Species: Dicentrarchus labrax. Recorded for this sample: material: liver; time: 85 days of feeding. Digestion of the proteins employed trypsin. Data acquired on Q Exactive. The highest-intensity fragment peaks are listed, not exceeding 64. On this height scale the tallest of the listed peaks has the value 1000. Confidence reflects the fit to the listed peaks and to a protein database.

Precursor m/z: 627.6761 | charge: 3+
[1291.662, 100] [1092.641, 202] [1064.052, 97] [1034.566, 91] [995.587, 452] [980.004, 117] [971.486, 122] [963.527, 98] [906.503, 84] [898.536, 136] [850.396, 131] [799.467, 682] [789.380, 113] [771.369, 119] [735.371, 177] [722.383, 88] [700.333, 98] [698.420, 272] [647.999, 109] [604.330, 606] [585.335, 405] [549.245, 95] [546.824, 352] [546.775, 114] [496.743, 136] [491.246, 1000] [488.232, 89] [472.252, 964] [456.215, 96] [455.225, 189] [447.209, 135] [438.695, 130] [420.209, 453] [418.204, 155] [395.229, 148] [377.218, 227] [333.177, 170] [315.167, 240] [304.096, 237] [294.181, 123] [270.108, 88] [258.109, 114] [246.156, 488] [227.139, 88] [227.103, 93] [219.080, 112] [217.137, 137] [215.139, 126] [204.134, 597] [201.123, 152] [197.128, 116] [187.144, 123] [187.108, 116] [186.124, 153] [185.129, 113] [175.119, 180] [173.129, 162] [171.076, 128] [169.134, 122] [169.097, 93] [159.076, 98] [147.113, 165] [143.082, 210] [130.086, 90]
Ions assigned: 175.119 (y1), 246.156 (y2), 472.252 (y4), 585.335 (y5), 698.420 (y6), 799.467 (y7), 898.536 (y8), 995.587 (y9), 1092.641 (y10), 546.824 (y10^2), 304.096 (b3), 789.380 (b8), 455.225 (y4-NH3), 700.333 (b7-H2O), 771.369 (b8-H2O), 294.181 (internal-PPV), 395.229 (internal-PPVT)
Sequences that fit:
  MGDLTSIAPPVTLLPEAR 99%
Modifications: none | Chemical formula: C83H141N21O26S | Theoretical neutral mass: 1880.0077 Da | Precursor mass error: -0.7 ppm | Bonds covered: 10 of 17 | Protein match: 2-hydroxyacyl-CoA lyase 1 (hacl1, A0A8C4H8H5) | Residues: 490-507 | Species: Dicentrarchus labrax
Likely interfering peptide: QSDKDHVTVVGAGITLHEALAAADMLASEGK, charge 5, m/z 627.72; its peaks: 147.113 (y1), 204.134 (y2), 333.177 (y3), 420.209 (y4), 491.246 (y5), 604.330 (y6), 735.371 (y7), 850.396 (y8)